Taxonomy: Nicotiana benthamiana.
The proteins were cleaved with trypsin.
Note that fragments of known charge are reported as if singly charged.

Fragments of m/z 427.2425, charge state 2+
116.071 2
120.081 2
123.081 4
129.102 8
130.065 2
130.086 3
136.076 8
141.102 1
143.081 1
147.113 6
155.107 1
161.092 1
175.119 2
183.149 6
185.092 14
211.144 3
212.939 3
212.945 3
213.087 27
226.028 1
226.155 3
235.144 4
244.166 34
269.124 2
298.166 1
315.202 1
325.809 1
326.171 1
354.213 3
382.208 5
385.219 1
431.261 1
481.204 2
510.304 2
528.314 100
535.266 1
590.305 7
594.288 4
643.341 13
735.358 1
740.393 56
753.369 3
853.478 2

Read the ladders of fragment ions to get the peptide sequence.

The precursor has m/z 427.2425 and charge 2+, which gives a neutral mass of 852.470 Da.

We read the y series from the C-terminus, starting from water plus a proton (19.018):
y1 147.113: +128.095 = K
y ion 431.261: +284.148 = a gap that could be Q + R
y ion 528.314: +97.053 = P
y ion 643.341: +115.027 = D
y ion 740.393: +97.052 = P
Interval from the last y ion to the full peptide (MH+): 113.08 = L/I

From a start of one proton (1.007), the b ions read from the N-terminal end:
b2 211.144: +210.137 = a gap that could be L/I + P
b3 326.171: +115.027 = D
b ion 594.288: +268.117 = a gap that could be H + M
From the end of the b ladder to the whole peptide (MH+, less water): 241.18 = a gap that could be K + L/I

Joining the ladders at b 594.288 and y 431.261: 171.06 = a gap that could be G + N
Joining the ladders at b 594.288 and y 147.113: 113.08 = L/I

What the steps support is LPDP[171.06 Da]LK; they leave the rest open. Leu and Ile weigh the same, so both are written L.

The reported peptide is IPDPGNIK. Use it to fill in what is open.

GN accounts for the 171.06 gap (calc. 171.064).
Its calculated mass is 852.471 Da, and the precursor gives 852.470.

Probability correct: 99%
Ions assigned: 528.314 is y_5, 740.393 is y_7, 213.087 is int(PD), 185.092 is int(PD-CO), 643.341 is y_6, 129.102 is y_1-H2O, 147.113 is y_1, 183.149 is a_2, 382.208 is int(PGNI), 594.288 is b_6, 211.144 is b_2, 130.086 is y_1-NH3, 481.204 is int(PDPGN), 853.478 is precursor, 269.124 is int(PGN), 326.171 is b_3, 431.261 is y_4